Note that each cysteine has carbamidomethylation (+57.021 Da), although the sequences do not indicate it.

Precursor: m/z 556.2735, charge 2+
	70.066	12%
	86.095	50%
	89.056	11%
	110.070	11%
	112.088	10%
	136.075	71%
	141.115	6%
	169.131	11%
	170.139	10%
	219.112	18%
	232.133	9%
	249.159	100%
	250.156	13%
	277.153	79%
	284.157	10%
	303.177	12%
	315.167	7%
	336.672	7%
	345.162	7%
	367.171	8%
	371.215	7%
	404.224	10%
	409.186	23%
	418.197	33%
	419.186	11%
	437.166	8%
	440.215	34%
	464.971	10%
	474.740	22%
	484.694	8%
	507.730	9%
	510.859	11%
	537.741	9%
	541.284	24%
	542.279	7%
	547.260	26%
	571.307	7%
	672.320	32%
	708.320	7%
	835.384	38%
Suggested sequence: YIYMHTQR, near certain, 99%
Elemental formula: C50H74N14O13S | Calculated mass: 1110.5280 Da | Mass error: +4.0 ppm | Cleavages seen: 6 of 7 | Measured neutral mass: 1110.532 Da | Order taken from the database: Q7-R8
What each peak is: 303.177 is y2, 404.224 is y3, 541.284 is y4, 672.320 is y5, 336.672 is y5++, 835.384 is y6, 418.197 is y6++, 474.740 is y7++, 277.153 is b2, 440.215 is b3, 708.320 is b5, 409.186 is y6-H2O++, 249.159 is a2, 547.260 is p-H2O++, 367.171 is internal-HTQ, 86.095 is Imm-L/I, 110.070 is Imm-H, 112.088 is Imm-R-NH3, 136.075 is Imm-Y

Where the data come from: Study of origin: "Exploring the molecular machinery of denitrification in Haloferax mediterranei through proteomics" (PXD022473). The origin of the sample is Haloferax mediterranei ATCC 33500. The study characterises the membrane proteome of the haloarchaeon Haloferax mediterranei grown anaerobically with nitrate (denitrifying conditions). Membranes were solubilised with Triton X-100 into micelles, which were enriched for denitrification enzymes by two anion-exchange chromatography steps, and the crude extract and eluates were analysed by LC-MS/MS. The sample: strain: R-4 (ATCC 33500); material: membrane fraction (detergent micelles); genotype: wild type; treatment: anaerobic with 50 mM nitrate (denitrifying); time: 6 days anaerobic incubation; medium: 20% salt water with 0.5% yeast extract; extract: Triton X-100 solubilised membrane proteins; method: reversed-phase peptide LC, positive ESI QTOF, Auto MS/MS. Peptides were generated by digestion with trypsin. The peptide ions were fragmented by CID.